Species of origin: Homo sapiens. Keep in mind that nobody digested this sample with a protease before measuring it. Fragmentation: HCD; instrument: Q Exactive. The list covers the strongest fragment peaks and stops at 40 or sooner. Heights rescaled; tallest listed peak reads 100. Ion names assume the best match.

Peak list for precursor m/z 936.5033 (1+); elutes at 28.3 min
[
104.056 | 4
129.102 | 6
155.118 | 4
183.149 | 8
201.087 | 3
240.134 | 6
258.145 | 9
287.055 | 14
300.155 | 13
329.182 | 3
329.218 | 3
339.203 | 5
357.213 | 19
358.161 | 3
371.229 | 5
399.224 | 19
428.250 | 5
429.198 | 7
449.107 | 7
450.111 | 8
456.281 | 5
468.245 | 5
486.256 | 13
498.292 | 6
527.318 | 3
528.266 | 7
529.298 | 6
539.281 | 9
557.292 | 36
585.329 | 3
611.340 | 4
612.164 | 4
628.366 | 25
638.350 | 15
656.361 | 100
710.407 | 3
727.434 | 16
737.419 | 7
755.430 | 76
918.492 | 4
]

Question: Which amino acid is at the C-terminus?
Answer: Tyrosine, written Y.

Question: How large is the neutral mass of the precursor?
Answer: With 1.00728 as the proton mass, (m/z − 1.00728) × 1 = 935.496 Da.

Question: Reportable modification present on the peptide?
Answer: None to report.

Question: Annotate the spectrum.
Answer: EA internal = 201.087; b2 = 258.145; VEA internal = 300.155; a3 = 329.218; b3 = 357.213; EVE internal = 358.161; VEAV internal = 399.224; EVEA internal = 429.198; b4-H2O = 468.245; b4 = 486.256; a5 = 529.298; b5-H2O = 539.281; b5 = 557.292; a6 = 628.366; b6-H2O = 638.350; b6 = 656.361; a7 = 727.434; b7-H2O = 737.419; b7 = 755.430; precursor-H2O = 918.492

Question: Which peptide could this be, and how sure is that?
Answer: {"KEVEAVVY": 0.99}

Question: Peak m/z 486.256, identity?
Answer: The peak at m/z 486.256 belongs to b4, i.e. the first 4 residues (KEVE), charge 1+.

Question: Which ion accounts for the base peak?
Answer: Ion b6 is the peak at m/z 656.361: the first 6 residues (KEVEAV), charge 1+.

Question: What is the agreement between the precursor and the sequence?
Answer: By calculation the m/z is 936.5037, which means an error of -0.4 ppm.